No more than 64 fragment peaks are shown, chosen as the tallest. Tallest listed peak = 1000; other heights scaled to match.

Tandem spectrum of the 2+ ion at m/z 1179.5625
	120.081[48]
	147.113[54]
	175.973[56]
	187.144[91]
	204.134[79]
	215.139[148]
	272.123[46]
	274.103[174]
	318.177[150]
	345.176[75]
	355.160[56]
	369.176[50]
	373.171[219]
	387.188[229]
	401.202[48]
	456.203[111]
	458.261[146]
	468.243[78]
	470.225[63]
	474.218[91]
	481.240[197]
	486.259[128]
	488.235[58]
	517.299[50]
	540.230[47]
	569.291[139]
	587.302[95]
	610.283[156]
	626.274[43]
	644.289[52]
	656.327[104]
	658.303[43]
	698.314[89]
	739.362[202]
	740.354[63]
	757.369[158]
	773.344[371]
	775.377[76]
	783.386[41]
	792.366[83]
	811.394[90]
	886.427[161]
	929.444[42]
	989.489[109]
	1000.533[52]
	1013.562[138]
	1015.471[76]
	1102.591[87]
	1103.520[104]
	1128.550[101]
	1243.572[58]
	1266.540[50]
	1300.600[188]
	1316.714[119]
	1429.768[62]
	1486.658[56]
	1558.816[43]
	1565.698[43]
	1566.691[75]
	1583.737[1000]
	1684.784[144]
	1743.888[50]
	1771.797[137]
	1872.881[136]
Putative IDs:
- LTGDVTSTPWGDLEIYEYNGK: near certain, 99%
PTMs: none
Theoretical neutral mass: 2357.1063 Da
Bonds covered: 17 of 20
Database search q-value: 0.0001
Neutral mass: 2357.110 Da
Order not shown by the fragments: L1-T2, G3-D4, P9-W10
Peak identities:
	120.081[48] <?>
	147.113[54] <y1>
	175.973[56] <?>
	187.144[91] <a2>
	204.134[79] <y2>
	215.139[148] <b2>
	272.123[46] <GDV internal>
	274.103[174] <TGD internal>
	318.177[150] <y3>
	345.176[75] <?>
	355.160[56] <?>
	369.176[50] <b4-H2O>
	373.171[219] <TGDV internal>
	387.188[229] <b4>
	401.202[48] <?>
	456.203[111] <?>
	458.261[146] <a5>
	468.243[78] <b5-H2O>
	470.225[63] <?>
	474.218[91] <?>
	481.240[197] <y4>
	486.259[128] <b5>
	488.235[58] <?>
	517.299[50] <?>
	540.230[47] <?>
	569.291[139] <b6-H2O>
	587.302[95] <b6>
	610.283[156] <y5>
	626.274[43] <?>
	644.289[52] <?>
	656.327[104] <b7-H2O>
	658.303[43] <?>
	698.314[89] <PWGDLE internal>
	739.362[202] <?>
	740.354[63] <?>
	757.369[158] <b8-H2O>
	773.344[371] <y6>
	775.377[76] <b8>
	783.386[41] <?>
	792.366[83] <y13^2>
	811.394[90] <?>
	886.427[161] <y7>
	929.444[42] <?>
	989.489[109] <?>
	1000.533[52] <?>
	1013.562[138] <?>
	1015.471[76] <y8>
	1102.591[87] <?>
	1103.520[104] <?>
	1128.550[101] <y9>
	1243.572[58] <y10>
	1266.540[50] <?>
	1300.600[188] <y11>
	1316.714[119] <?>
	1429.768[62] <?>
	1486.658[56] <?>
	1558.816[43] <?>
	1565.698[43] <?>
	1566.691[75] <y13-NH3>
	1583.737[1000] <y13>
	1684.784[144] <y14>
	1743.888[50] <?>
	1771.797[137] <y15>
	1872.881[136] <y16>

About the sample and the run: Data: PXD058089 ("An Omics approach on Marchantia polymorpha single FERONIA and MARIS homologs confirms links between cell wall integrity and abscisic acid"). In terms of species, the sample is from Marchantia polymorpha. Experimental condition: run type: fraction series; material: thallus with rhizoids; pooled conditions: Tak-1, Tak-2, Mpfer-1, Mpmri-1; extract: strong cation exchange fractionation; fraction: SCX fraction 5. The protein sample was treated with trypsin for digestion. Tandem mass spectra were obtained on Q Exactive Plus by means of HCD fragmentation.